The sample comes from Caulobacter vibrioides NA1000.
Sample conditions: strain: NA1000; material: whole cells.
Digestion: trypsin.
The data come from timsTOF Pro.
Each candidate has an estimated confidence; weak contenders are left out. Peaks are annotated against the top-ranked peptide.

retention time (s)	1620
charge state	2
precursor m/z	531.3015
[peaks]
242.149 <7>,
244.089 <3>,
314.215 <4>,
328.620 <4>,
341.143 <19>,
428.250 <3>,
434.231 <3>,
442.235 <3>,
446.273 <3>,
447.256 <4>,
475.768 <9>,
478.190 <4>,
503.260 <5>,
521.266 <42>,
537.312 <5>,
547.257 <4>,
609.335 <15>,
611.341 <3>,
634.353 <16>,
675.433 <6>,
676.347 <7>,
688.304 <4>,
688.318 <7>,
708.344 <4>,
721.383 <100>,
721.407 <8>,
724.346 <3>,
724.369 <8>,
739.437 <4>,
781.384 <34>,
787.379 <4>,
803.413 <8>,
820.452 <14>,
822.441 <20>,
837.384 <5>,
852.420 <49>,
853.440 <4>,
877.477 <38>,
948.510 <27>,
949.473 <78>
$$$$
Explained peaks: 434.231 [y4]; 521.266 [y5]; 634.353 [y6]; 721.383 [y7]; 820.452 [y8]; 877.477 [y9]; 948.510 [y10]; 242.149 [b3]; 428.250 [b5]; 503.260 [y5-18]; 803.413 [y8-17]
Interpretation: LAGVSISTASR
Confidence: 99%
Elemental formula: C44H80N14O16; Calculated monoisotopic mass: 1060.5877 Da; Error: +0.7 ppm; Backbone bonds with an ion: 7 of 10; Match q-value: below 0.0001; Organism: Caulobacter vibrioides; Observed mass: 1060.588 Da; Order not fixed by the main ion series: T8-R11
Probable second peptide in the scan: LPAGDYALSR (2+), giving 446.273 [y4]; 609.335 [y5]; 781.384 [y7]; 852.420 [y8]; 949.473 [y9]